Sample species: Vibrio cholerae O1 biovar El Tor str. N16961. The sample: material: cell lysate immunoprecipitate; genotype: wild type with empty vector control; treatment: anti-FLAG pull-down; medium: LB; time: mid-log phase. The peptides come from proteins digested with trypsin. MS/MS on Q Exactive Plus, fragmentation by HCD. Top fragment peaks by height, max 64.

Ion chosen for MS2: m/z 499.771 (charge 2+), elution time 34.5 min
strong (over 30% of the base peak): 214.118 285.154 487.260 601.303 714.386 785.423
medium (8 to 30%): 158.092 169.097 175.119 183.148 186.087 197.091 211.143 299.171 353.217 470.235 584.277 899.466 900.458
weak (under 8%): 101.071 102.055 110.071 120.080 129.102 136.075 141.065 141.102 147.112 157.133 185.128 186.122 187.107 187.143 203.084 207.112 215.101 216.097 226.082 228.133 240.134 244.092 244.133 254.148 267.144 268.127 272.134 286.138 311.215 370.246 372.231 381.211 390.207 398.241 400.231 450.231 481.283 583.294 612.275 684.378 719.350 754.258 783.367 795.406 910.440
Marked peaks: 601.303: y6; 487.260: y5; 785.423: y8; 714.386: y7; 214.118: b2; 285.154: b3; 899.466: y9; 197.091: b2-NH3; 175.119: y1; 584.277: y6-NH3; 158.092: y1-NH3; 299.171: int NAI; 186.087: int NA; 470.235: y5-NH3; 390.207: y4; 157.133: int AI-CO; 268.127: b3-NH3; 370.246: a4; 186.122: a2; 583.294: y6-H2O; 398.241: b4; 185.128: int AI; 228.133: int IN; 381.211: b4-NH3; 267.144: b3-H2O; 216.097: int GGT; 244.133: y5++
Possible identities:
#1 VNAINPGGTR (firm, 99%)
PTMs: none
Chemical formula: C41H71N15O14
Matched intensity: 74%
Cleavages seen: 7 of 9
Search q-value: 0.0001
Taxon: Vibrio cholerae
Residues whose order the peaks leave open: G7-T9